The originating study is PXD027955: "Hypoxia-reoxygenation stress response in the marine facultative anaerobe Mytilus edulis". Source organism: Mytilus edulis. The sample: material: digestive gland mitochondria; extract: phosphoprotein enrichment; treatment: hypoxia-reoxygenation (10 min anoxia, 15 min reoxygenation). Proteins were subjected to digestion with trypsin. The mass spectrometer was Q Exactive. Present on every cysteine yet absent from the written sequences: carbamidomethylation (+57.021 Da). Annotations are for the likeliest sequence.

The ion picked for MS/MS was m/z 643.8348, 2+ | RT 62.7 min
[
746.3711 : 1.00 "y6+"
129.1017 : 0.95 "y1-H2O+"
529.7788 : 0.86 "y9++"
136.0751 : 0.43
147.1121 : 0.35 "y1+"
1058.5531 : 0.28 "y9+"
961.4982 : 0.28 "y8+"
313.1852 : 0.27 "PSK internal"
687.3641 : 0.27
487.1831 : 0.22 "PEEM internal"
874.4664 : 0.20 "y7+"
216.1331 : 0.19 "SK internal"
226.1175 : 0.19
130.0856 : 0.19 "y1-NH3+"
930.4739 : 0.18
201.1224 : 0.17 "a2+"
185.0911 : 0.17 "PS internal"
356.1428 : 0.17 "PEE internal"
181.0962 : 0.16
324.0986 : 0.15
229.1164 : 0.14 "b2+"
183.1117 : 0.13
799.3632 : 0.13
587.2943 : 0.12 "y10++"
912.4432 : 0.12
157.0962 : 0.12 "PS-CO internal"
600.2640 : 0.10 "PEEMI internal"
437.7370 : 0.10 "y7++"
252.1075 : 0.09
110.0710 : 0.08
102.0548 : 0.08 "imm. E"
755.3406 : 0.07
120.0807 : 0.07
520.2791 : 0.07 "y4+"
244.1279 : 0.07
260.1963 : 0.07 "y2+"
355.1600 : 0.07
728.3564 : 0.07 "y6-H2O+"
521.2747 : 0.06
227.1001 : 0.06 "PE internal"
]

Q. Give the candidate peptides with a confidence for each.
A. LDPSKPEEMIK (0.99)

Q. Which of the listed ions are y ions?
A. y1, y2, y4, y6, y7, y8, y9 and y10.